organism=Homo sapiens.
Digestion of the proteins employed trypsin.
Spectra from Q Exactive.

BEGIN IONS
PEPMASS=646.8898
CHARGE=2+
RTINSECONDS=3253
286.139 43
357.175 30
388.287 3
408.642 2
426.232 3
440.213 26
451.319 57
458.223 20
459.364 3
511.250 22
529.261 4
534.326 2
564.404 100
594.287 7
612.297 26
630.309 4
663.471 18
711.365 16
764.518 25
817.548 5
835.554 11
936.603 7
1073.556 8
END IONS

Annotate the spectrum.
- y2, 564.404
- y1, 451.319
- b3, 286.139
- b4, 357.175
- b7-H2O, 612.297
- b5-H2O, 440.213
- y4, 764.518
- b6-H2O, 511.250
- b5, 458.223
- y3, 663.471
- b8-H2O, 711.365
- y5, 835.554
- y6, 936.603
- y5-H2O, 817.548
- b6, 529.261
- b7, 630.309

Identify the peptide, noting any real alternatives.
[Acetyl]-TAAATATVLK[TMTpro]
Confidence: very strong

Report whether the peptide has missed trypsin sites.
It has none.

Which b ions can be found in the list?
b3, b4, b5, b6 and b7.